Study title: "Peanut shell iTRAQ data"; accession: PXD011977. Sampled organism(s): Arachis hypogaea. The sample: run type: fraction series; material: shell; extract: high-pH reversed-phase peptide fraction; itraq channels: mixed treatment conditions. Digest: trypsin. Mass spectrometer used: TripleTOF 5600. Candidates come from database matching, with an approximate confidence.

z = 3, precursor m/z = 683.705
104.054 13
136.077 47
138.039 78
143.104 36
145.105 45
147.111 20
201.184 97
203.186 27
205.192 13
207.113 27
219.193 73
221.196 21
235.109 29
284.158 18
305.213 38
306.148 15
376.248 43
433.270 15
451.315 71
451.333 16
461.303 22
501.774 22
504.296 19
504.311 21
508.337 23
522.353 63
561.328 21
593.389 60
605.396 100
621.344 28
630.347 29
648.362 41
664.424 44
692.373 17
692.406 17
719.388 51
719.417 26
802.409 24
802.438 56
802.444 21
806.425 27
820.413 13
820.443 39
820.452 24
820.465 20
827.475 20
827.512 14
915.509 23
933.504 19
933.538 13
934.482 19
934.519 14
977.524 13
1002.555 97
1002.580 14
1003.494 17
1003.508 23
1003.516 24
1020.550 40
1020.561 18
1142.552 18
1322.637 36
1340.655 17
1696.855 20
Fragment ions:
- 104.05: immonium M
- 136.08: immonium Y
- 305.21: tag ion
- 376.25: b1
- 433.27: b2
- 451.32: y1
- 504.31: b3
- 522.35: y2
- 561.33: b4
- 593.39: y3
- 630.35: b5-H2O
- 648.36: b5
- 664.42: y4
- 692.37: y11-H2O^2
- 719.39: b6
- 802.44: b7-H2O
- 820.44: b7
- 915.51: b8-H2O
- 933.54: b8
- 1002.56: b9-H2O
- 1020.56: b9
Shortlist:
#1 [+304.2054]-AGAGSATLSMAYAAAK[+304.2054]: secure, 99%
PTMs: an iTRAQ 8-plex tag on the N-terminus and an iTRAQ 8-plex tag on K16
Elemental formula: C75[13C]14H149N23[15N]2O27S
Share of listed intensity explained: 41%
Observed mass: 2048.093 Da
Order taken from the database: M10-Y12